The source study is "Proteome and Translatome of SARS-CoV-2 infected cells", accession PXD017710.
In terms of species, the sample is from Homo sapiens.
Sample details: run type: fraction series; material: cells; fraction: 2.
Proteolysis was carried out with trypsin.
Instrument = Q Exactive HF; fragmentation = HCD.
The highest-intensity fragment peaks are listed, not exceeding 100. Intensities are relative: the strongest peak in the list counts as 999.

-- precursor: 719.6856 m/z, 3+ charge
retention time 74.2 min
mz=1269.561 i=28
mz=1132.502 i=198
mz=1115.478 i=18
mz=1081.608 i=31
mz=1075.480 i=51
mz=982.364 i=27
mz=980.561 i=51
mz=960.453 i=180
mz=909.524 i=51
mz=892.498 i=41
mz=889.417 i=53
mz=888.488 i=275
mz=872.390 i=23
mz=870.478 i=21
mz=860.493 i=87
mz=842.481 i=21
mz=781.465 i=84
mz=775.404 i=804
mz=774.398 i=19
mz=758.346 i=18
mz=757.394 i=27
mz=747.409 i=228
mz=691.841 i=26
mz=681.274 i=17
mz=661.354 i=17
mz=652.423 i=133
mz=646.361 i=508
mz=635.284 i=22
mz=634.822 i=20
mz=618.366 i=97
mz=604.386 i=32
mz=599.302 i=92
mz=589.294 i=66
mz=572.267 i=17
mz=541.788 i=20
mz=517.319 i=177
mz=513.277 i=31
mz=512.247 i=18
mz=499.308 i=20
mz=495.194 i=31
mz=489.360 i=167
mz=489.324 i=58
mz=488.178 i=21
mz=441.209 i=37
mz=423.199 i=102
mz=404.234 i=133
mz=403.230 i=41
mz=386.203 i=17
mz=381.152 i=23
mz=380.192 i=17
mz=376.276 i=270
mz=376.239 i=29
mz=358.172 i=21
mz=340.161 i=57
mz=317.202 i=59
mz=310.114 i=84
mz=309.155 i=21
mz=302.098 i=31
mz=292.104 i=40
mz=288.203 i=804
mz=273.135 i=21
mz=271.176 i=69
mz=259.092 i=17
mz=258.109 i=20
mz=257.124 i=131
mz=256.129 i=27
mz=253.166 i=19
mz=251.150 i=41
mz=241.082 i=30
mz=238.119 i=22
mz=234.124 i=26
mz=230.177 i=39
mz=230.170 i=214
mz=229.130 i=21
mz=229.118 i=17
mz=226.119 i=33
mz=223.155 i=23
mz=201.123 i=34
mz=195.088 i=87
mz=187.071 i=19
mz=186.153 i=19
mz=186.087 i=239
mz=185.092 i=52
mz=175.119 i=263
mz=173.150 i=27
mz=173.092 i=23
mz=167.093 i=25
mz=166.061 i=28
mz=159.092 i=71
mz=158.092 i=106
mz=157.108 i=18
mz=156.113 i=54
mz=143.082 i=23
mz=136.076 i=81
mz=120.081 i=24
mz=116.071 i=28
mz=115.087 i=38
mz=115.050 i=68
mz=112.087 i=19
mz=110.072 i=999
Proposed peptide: [+229.1629]-SSLEELHGDANWGEDLR - 99%
Modifications: a TMT 6/10/11-plex tag on the N-terminus
Share of listed intensity explained: 77%
Backbone bonds with an ion: 15 of 16
Source protein: SUN domain-containing protein 2 (SUN2, Q9UH99)
Taxon: Homo sapiens
Precursor neutral mass: 2156.035 Da
Order not fixed by the main ion series: G13-E14
Matched peaks: 175.119 [y(1)], 288.203 [y(2)], 403.230 [y(3)], 589.294 [y(5)], 889.417 [y(7)], 960.453 [y(8)], 1075.480 [y(9)], 1132.502 [y(10)], 1269.561 [y(11)], 635.284 [y(11)(2+)], 317.202 [b(1)], 404.234 [b(2)], 517.319 [b(3)], 646.361 [b(4)], 775.404 [b(5)], 888.488 [b(6)], 513.277 [b(7)(2+)], 541.788 [b(8)(2+)], 599.302 [b(9)(2+)], 634.822 [b(10)(2+)], 691.841 [b(11)(2+)], 157.108 [y(1)-H2O], 158.092 [y(1)-NH3], 271.176 [y(2)-NH3], 386.203 [y(3)-NH3], 572.267 [y(5)-NH3], 758.346 [y(6)-NH3], 872.390 [y(7)-NH3], 1115.478 [y(10)-NH3], 499.308 [b(3)-H2O], 757.394 [b(5)-H2O], 870.478 [b(6)-H2O], 376.239 [a(2)], 489.324 [a(3)], 618.366 [a(4)], 747.409 [a(5)], 860.493 [a(6)], 167.093 [internal HG-CO], 186.087 [internal AN], 187.071 [internal DA], 195.088 [internal HG], 201.123 [internal SL], 223.155 [internal LH-CO], 229.118 [internal DL], 241.082 [internal EE-H2O], 251.150 [internal LH], 259.092 [internal EE], 302.098 [internal GED], 310.114 [internal HGD], 380.192 [internal ELH], 381.152 [internal HGDA], 423.199 [internal LHGD], 488.178 [internal WGED], 110.072 [immonium H], 112.087 [immonium R-NH3], 159.092 [immonium W], 230.170 [whole tag]